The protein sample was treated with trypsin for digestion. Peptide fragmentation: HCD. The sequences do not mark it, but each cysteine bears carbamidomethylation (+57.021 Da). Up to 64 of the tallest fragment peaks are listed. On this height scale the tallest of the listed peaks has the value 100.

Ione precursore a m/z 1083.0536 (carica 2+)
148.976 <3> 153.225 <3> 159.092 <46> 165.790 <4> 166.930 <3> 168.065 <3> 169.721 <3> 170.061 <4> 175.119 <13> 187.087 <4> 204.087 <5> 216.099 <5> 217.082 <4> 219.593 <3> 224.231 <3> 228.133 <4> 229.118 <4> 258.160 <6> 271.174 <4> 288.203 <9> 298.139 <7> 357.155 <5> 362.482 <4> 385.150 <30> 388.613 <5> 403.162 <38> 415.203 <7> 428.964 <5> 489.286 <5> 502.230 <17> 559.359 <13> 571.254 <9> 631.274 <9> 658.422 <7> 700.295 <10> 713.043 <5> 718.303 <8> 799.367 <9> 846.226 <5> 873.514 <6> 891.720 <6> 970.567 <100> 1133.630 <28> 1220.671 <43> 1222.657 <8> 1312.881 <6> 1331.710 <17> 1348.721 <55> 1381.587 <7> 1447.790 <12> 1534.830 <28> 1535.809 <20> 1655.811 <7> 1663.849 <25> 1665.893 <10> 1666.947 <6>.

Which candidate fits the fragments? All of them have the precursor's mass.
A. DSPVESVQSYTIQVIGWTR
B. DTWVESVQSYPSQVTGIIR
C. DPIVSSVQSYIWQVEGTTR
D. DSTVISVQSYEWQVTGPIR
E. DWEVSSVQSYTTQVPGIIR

B. Per candidate, the matched b and y ions number 1 for A, 17 for B, 1 for C, 2 for D and 2 for E.

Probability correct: 99%
Ions assigned: immonium W 159.092 | y1 175.119 | QS internal 216.099 | b2 217.082 | VQ internal 228.133 | VE internal 229.118 | y2-NH3 271.174 | y2 288.203 | b3-H2O 385.150 | b3 403.162 | b4 502.230 | y5 559.359 | b5 631.274 | y6 658.422 | b6-H2O 700.295 | b6 718.303 | b7-H2O 799.367 | y8 873.514 | y9 970.567 | y10 1133.630 | y11 1220.671 | y12 1348.721 | y13 1447.790 | y14 1534.830 | y15 1663.849